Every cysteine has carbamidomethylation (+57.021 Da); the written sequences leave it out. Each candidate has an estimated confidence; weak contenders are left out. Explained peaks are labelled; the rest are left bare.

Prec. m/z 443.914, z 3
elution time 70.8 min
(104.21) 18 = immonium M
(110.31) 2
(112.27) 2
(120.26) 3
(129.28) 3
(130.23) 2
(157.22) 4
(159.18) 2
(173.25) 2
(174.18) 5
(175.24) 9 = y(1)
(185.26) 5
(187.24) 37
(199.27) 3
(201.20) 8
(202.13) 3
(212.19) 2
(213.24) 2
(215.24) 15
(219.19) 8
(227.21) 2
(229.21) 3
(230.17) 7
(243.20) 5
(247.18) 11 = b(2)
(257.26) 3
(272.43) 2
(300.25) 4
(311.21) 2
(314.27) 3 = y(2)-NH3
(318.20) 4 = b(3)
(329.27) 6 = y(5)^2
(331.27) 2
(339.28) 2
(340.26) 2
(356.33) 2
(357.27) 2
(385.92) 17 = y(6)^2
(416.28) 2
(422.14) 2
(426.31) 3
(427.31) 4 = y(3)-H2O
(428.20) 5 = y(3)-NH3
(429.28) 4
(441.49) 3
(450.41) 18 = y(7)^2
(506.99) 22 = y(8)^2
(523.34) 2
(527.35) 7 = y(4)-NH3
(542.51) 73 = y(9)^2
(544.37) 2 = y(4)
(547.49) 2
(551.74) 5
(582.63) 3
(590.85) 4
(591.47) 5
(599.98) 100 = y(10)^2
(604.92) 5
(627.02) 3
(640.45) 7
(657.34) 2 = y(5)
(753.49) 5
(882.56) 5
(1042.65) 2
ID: MDALELLVNRR - 99%
Mods: none
Formula: C56H100N18O17S
Calculated mass: 1328.7235 Da
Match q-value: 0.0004
Measured neutral mass: 1328.720 Da
Stretches of unproven order: V8-R10

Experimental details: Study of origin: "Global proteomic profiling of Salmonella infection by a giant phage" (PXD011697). The sample: organism: Salmonella enterica serovar Typhimurium; material: cells; medium: M9CA medium with glucose. Proteins were digested with trypsin. The measurements were made on Orbitrap Fusion Lumos. Fragments were measured at unit resolution, so match them within 0.5 m/z.